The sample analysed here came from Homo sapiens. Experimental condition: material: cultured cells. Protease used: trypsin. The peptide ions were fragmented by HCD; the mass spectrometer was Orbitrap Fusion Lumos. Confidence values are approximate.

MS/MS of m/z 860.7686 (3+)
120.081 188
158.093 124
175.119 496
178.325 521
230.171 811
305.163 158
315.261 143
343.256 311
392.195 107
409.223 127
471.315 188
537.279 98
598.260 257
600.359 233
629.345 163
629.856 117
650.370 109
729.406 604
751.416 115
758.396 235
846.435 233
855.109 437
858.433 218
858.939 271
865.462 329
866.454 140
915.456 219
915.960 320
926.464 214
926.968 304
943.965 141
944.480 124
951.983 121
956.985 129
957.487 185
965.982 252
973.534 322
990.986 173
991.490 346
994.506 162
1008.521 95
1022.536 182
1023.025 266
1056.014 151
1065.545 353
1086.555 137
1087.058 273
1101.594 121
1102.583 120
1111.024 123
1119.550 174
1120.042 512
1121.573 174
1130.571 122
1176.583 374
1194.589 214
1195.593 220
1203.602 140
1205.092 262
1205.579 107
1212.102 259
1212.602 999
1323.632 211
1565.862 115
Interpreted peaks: F immonium 120.081; y1-NH3+ 158.093; y1+ 175.119; whole tag 230.171; y2-NH3+ 305.163; a1+ 315.261; b1+ 343.256; y3-NH3+ 392.195; y3+ 409.223; b2+ 471.315; y4+ 537.279; b3+ 600.359; b8++ 629.345; y5+ 650.370; b4+ 729.406; y6+ 751.416; b10++ 758.396; p-NH3+++ 855.109; b12++ 858.433; b12++ isotope 858.939; y7+ 865.462; b13++ 915.456; b13++ isotope 915.960; y15++ 926.464; y15++ isotope 926.968; b14-H2O++ 956.985; b14-H2O++ isotope 957.487; b14++ 965.982; b6+ 973.534; y16++ 990.986; y16++ isotope 991.490; y8+ 994.506; b15++ 1022.536; y9+ 1065.545; b16++ 1086.555; b16++ isotope 1087.058; b7+ 1101.594; y18-NH3++ 1111.024; y10-H2O+ 1176.583; y10+ 1194.589; y10+ isotope 1195.593; b18++ 1203.602; y11+ 1323.632
Assignment: [TMT6plex]-LQEEMLQREEAENTLQSFR - 99%
Monoisotopic mass: 2579.2853 Da
Precursor error: -0.5 ppm
Protein: Vimentin (VIM, P08670)
Residues: 189-207
Taxon: Homo sapiens
Measured neutral mass: 2579.284 Da
Order taken from the database: M5-L6, S17-F18